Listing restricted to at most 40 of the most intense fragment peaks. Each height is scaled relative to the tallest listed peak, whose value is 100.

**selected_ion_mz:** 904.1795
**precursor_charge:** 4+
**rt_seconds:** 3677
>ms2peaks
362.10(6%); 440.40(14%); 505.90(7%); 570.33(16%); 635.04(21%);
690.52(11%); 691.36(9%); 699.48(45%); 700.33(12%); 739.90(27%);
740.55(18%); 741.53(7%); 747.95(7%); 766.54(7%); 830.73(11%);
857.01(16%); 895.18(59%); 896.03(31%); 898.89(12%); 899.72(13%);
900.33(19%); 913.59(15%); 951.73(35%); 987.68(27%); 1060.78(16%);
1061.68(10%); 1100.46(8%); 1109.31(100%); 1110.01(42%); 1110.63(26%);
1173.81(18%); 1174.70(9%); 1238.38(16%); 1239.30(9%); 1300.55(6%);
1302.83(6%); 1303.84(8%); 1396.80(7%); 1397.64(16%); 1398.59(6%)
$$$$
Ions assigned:
766.54 → y13²⁺
895.18 → y16²⁺
951.73 → y17²⁺
1060.78 → y19²⁺
1109.31 → y20²⁺
739.90 → y20³⁺
1173.81 → y21²⁺
1238.38 → y22²⁺
1302.83 → y23²⁺
1396.80 → y25²⁺
1110.63 → y30³⁺
362.10 → b6²⁺
440.40 → b8²⁺
505.90 → b9²⁺
570.33 → b10²⁺
1397.64 → b12
699.48 → b12²⁺
857.01 → b15²⁺
913.59 → b16²⁺
635.04 → b11²⁺ or y17³⁺
899.72 → prec-H2O⁴⁺
1398.59 → b12 iso1
Proposed sequence: QRDHGEVGMEEEPFALGAEASNFQQEPIARDR 0.90
Theoretical neutral mass: 3612.6652 Da | Error: +6.6 ppm | Share of listed intensity explained: 66% | Bond coverage: 12 of 31 | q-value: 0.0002 | Source protein: Synaptopodin (Synpo, Q8CC35) | Species: Mus musculus | Measured neutral mass: 3612.689 Da | Order not shown by the fragments: Q1-R2, D3-E6, F14-A15, G17-E19, A20-R32

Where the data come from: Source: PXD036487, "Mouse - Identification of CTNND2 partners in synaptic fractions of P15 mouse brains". This sample is of Mus musculus origin. Experimental condition: strain: Swiss; material: brain synaptic membrane fraction; time: postnatal day 15. Protein digestion was performed with trypsin. For these measurements the instrument was Orbitrap Fusion and fragmentation was done by HCD. Fragment tolerance: 0.5 m/z.